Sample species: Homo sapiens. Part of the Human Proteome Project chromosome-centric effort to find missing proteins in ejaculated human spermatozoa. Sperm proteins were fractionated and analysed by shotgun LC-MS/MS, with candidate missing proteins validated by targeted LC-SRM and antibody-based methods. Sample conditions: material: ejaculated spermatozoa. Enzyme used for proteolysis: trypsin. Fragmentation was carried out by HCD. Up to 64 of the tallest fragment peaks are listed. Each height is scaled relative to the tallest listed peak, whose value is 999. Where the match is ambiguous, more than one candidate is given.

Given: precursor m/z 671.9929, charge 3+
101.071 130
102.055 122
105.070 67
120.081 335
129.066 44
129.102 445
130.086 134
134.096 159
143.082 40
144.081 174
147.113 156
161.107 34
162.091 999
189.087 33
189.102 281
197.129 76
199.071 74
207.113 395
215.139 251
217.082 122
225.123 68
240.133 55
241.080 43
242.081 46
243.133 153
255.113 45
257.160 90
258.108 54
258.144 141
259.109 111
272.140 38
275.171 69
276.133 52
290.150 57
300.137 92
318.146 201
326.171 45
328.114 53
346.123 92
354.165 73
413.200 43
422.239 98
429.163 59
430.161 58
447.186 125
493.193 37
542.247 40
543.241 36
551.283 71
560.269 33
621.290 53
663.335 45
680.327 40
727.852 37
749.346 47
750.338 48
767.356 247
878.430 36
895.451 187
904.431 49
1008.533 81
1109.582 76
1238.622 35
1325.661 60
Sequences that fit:
1. [Acetyl]-FQELESETLKSEEFQK (99%)
Mods: acetylation on the N-terminus
Calculated monoisotopic mass: 2012.9579 Da
Matched intensity: 74%
Source protein: Prostatic acid phosphatase (ACP3, P15309)
Measured neutral mass: 2012.957 Da
Order not fixed by the main ion series: F1-Q2
Labelled peaks:
101.071 130 imm(Q)
102.055 122 imm(E)
105.070 67 ?
120.081 335 imm(F)
129.066 44 ?
129.102 445 y1-H2O
130.086 134 y1-NH3
134.096 159 ?
143.082 40 ?
144.081 174 ?
147.113 156 y1
161.107 34 ?
162.091 999 a1
189.087 33 int ES-CO
189.102 281 ?
197.129 76 int TL-H2O
199.071 74 int ES-H2O
207.113 395 ?
215.139 251 int TL
217.082 122 int ES
225.123 68 int EL-H2O
240.133 55 ?
241.080 43 ?
242.081 46 ?
243.133 153 int EL
255.113 45 ?
257.160 90 y2-H2O
258.108 54 int QE
258.144 141 y2-NH3
259.109 111 ?
272.140 38 ?
275.171 69 y2
276.133 52 int FQ
290.150 57 a2
300.137 92 b2-H2O
318.146 201 b2
326.171 45 ?
328.114 53 int ESE-H2O
346.123 92 int ESE
354.165 73 ?
413.200 43 ?
422.239 98 y3
429.163 59 ?
430.161 58 b3-NH3
447.186 125 b3
493.193 37 int SEEF
542.247 40 ?
543.241 36 b4-NH3
551.283 71 y4
560.269 33 b4
621.290 53 ?
663.335 45 y11++
680.327 40 y5
727.852 37 y12++
749.346 47 y6-H2O
750.338 48 ?
767.356 247 y6
878.430 36 y7-NH3
895.451 187 y7
904.431 49 y15-NH3++
1008.533 81 y8
1109.582 76 y9
1238.622 35 y10
1325.661 60 y11